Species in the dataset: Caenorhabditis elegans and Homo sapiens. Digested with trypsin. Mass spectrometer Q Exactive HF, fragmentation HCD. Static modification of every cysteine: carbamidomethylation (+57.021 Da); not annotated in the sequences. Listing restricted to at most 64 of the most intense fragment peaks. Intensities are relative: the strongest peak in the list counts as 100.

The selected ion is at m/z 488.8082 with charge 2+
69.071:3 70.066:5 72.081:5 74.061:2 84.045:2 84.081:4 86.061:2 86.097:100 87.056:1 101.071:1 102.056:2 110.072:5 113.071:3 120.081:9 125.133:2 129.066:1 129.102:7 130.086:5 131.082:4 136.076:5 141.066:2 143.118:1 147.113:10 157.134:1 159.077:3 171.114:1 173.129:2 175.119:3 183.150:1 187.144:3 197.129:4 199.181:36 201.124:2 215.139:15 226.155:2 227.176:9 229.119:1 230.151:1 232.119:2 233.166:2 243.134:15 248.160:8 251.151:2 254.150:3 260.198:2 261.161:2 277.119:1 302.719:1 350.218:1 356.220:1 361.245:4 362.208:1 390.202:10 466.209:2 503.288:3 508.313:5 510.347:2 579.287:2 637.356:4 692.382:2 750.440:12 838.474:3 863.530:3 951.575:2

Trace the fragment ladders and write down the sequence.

The neutral mass of the precursor (m/z 488.8082, 2+) is 975.602 Da.

Series: y; read from: C-terminus; start: water plus a proton (19.018):
y1 147.113: +128.095 = K
y2 248.160: +101.047 = T
y3 361.245: +113.085 = L/I
y4 508.313: +147.068 = F
y5 637.356: +129.043 = E
y6 750.440: +113.084 = L/I
y7 863.530: +113.090 = L/I
From the last y ion to the whole peptide (MH+): 113.08 = L/I

The matched sequence, IILEFLTK, has a theoretical mass of 975.600 Da. The mass differences alone cannot distinguish L from I.

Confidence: high, 99%
Ion assignments: 74.061 = imm T; 84.045 = imm E-H2O; 84.081 = imm K-NH3; 86.097 = imm L/I; 102.056 = imm E; 120.081 = imm F; 129.102 = y1-H2O; 130.086 = y1-NH3; 147.113 = y1; 187.144 = LT-CO internal; 197.129 = LT-H2O internal; 199.181 = a2; 215.139 = LT internal; 227.176 = b2; 230.151 = y2-H2O; 233.166 = FL-CO internal; 243.134 = LE internal; 248.160 = y2; 261.161 = FL internal; 277.119 = EF internal; 356.220 = ILE internal; 361.245 = y3; 362.208 = FLT internal; 390.202 = LEF internal; 503.288 = ILEF internal; 508.313 = y4; 637.356 = y5; 750.440 = y6; 863.530 = y7